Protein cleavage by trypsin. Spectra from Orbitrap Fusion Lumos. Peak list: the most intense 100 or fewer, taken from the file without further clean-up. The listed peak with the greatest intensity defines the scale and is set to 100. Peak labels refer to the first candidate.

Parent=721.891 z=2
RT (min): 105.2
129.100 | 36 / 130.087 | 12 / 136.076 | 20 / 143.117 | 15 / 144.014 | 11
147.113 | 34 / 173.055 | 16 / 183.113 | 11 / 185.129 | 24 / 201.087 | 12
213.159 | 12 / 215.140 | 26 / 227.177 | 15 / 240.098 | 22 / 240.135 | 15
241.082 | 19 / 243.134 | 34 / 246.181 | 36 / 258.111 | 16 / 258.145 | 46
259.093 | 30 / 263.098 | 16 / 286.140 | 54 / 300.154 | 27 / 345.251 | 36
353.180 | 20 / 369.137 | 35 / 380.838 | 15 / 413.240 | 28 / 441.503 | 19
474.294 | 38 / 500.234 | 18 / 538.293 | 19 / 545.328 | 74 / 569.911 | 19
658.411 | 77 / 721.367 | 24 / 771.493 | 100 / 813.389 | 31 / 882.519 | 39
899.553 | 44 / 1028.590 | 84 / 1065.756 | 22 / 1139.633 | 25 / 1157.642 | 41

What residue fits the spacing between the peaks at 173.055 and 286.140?
A gap of 113.085 fits leucine or isoleucine (L/I), residue mass 113.084.

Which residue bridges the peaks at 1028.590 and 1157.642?
A gap of 129.052 fits glutamate (E), residue mass 129.043.

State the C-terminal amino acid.
K, lysine.

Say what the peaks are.
147.11  y1
246.18  y2
345.25  y3
474.29  y4
545.33  y5
658.41  y6
771.49  y7
899.55  y8
1028.59  y9
1157.64  y10
173.06  b2
286.14  b3
130.09  y1-NH3
882.52  y8-NH3
1139.63  y10-H2O
258.15  a3
185.13  int(LA)
201.09  int(AE)
215.14  int(LE-CO)
227.18  int(LL)
241.08  int(EE-H2O)
243.13  int(LE)
259.09  int(EE)
300.15  int(GLE)
413.24  int(LAEV)
500.23  int(LEEQ)

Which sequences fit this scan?
1. DGLEEQLLAEVVK (prob. 0.99)

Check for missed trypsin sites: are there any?
None.

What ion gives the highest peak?
The ion at m/z 771.493 is y7, corresponding to the last 7 residues (LLAEVVK), charge 1+.

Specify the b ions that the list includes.
b2 and b3.

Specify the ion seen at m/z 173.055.
m/z 173.055 corresponds to b2, i.e. the first 2 residues (DG), charge 1+.